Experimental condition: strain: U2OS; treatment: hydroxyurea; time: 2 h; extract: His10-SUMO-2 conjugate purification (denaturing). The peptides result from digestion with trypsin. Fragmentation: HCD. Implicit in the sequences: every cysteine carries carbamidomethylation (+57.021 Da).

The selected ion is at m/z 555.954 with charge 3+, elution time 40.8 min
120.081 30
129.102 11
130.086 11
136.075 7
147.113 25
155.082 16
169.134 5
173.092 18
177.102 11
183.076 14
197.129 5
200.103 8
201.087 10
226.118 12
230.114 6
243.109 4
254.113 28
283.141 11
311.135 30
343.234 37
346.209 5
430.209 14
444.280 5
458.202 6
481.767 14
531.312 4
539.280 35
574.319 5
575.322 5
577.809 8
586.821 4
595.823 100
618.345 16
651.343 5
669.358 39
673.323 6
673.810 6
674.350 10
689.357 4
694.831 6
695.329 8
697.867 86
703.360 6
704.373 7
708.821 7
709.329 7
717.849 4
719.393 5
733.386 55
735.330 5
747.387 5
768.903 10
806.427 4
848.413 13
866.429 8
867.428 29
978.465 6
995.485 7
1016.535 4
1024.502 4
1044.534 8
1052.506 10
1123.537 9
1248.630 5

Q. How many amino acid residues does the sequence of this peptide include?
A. 16 amino acid residues.

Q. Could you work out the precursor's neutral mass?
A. 1664.840 Da = 3 × (m/z − 1.00728).

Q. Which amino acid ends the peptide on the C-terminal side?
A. Lysine (K)

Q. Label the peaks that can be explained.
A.
* 120.081 = immonium F
* 129.102 = y1-H2O
* 130.086 = y1-NH3
* 147.113 = y1
* 169.134 = int(PV-CO)
* 173.092 = a2
* 183.076 = b2-H2O
* 197.129 = int(PV)
* 200.103 = int(AAG)
* 201.087 = b2
* 254.113 = b3-H2O
* 311.135 = b4-H2O
* 343.234 = y3
* 444.280 = y4
* 458.202 = b5-H2O
* 481.767 = y9²⁺
* 531.312 = y5
* 539.280 = y10²⁺
* 586.821 = y11-H2O²⁺
* 595.823 = y11²⁺
* 618.345 = y6
* 669.358 = y12²⁺
* 689.357 = y13-NH3²⁺
* 697.867 = y13²⁺
* 719.393 = y7
* 733.386 = y14²⁺
* 768.903 = y15²⁺
* 806.427 = y8

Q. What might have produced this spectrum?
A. EAAGFLDRSTSSTPVK
Confidence in the match: high

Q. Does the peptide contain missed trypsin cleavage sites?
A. 1 (after R8).

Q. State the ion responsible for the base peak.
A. Ion: y11²⁺. m/z: 595.823. Corresponds to the last 11 residues (LDRSTSSTPVK), charge 2+.

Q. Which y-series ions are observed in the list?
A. y1, y3, y4, y5, y6, y7, y8, y9, y10, y11, y12, y13, y14 and y15.